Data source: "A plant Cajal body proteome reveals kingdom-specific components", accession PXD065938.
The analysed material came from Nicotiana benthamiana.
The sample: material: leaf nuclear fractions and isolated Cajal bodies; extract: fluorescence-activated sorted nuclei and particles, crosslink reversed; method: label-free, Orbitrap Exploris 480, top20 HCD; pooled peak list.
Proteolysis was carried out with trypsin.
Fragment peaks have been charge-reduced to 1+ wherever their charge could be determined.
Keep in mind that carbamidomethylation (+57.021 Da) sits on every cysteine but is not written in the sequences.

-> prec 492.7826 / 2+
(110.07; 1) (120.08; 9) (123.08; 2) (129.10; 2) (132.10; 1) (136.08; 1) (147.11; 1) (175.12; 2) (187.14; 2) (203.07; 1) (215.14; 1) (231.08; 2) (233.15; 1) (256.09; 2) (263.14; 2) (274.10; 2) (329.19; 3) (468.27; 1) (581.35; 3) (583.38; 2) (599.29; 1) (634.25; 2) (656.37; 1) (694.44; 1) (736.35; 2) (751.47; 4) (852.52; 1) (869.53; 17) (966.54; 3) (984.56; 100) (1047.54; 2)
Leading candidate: DSALLRPGR (near certain)
Modified residues: none
Elemental formula: C41H73N15O13
Theoretical neutral mass: 983.5512 Da
Mass error: -0.6 ppm
Intensity explained: 76%
Order not fixed by the main ion series: L4-R6, P7-G8
Peak labels: 175.12: y1, 203.07: b2, 256.09: b3-H2O, 274.10: b3, 329.19: y3, 468.27: y4-NH3, 581.35: y5-NH3, 656.37: b6, 694.44: y6-NH3, 869.53: y8, 984.56: prec